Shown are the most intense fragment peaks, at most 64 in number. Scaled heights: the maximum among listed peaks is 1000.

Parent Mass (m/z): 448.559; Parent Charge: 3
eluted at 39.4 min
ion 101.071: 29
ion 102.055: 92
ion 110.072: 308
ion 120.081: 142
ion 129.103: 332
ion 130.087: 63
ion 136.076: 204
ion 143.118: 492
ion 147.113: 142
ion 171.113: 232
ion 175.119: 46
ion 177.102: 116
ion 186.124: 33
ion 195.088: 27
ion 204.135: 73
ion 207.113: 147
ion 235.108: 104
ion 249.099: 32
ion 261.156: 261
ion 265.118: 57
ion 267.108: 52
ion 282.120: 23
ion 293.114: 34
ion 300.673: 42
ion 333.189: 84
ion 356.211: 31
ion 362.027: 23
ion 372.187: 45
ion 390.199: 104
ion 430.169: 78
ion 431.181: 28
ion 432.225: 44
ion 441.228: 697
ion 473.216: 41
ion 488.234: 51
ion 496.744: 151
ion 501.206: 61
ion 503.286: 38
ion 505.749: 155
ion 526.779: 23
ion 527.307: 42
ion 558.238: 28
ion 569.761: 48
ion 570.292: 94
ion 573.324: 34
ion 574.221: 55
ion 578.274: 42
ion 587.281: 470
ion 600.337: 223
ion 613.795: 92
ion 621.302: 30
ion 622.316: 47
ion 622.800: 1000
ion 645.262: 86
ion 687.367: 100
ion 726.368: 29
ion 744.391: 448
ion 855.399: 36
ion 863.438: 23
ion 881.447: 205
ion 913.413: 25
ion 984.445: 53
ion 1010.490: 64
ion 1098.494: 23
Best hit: VAYEHGSPLEGGK (very high, 99%)
Modified residues: none
Elemental formula: C59H90N16O20
Theoretical neutral mass: 1342.6517 Da
Share of listed intensity explained: 84%
Order not shown by the fragments: none
Interpreted peaks:
ion 101.071: 29 <unassigned>
ion 102.055: 92 <imm. E>
ion 110.072: 308 <imm. H>
ion 120.081: 142 <unassigned>
ion 129.103: 332 <y1-18>
ion 130.087: 63 <y1-17>
ion 136.076: 204 <imm. Y>
ion 143.118: 492 <a2>
ion 147.113: 142 <y1>
ion 171.113: 232 <b2>
ion 175.119: 46 <unassigned>
ion 177.102: 116 <unassigned>
ion 186.124: 33 <y2-18>
ion 195.088: 27 <int(HG)>
ion 204.135: 73 <y2>
ion 207.113: 147 <int(AY-28)>
ion 235.108: 104 <int(AY)>
ion 249.099: 32 <int(EH-18)>
ion 261.156: 261 <y3>
ion 265.118: 57 <int(YE-28)>
ion 267.108: 52 <int(EH)>
ion 282.120: 23 <int(HGS)>
ion 293.114: 34 <int(YE)>
ion 300.673: 42 <y6^2>
ion 333.189: 84 <unassigned>
ion 356.211: 31 <unassigned>
ion 362.027: 23 <unassigned>
ion 372.187: 45 <y4-18>
ion 390.199: 104 <y4>
ion 430.169: 78 <int(YEH)>
ion 431.181: 28 <unassigned>
ion 432.225: 44 <y9-18^2>
ion 441.228: 697 <y9^2>
ion 473.216: 41 <unassigned>
ion 488.234: 51 <unassigned>
ion 496.744: 151 <y10-18^2>
ion 501.206: 61 <unassigned>
ion 503.286: 38 <y5>
ion 505.749: 155 <y10^2>
ion 526.779: 23 <unassigned>
ion 527.307: 42 <unassigned>
ion 558.238: 28 <unassigned>
ion 569.761: 48 <unassigned>
ion 570.292: 94 <unassigned>
ion 573.324: 34 <unassigned>
ion 574.221: 55 <unassigned>
ion 578.274: 42 <y11-18^2>
ion 587.281: 470 <y11^2>
ion 600.337: 223 <y6>
ion 613.795: 92 <y12-18^2>
ion 621.302: 30 <unassigned>
ion 622.316: 47 <unassigned>
ion 622.800: 1000 <y12^2>
ion 645.262: 86 <unassigned>
ion 687.367: 100 <y7>
ion 726.368: 29 <unassigned>
ion 744.391: 448 <y8>
ion 855.399: 36 <unassigned>
ion 863.438: 23 <y9-18>
ion 881.447: 205 <y9>
ion 913.413: 25 <unassigned>
ion 984.445: 53 <unassigned>
ion 1010.490: 64 <y10>
ion 1098.494: 23 <unassigned>

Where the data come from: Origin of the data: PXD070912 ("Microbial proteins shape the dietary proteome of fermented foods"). The proteins underwent trypsin digestion. Spectra from Orbitrap Exploris 480, fragmentation method HCD.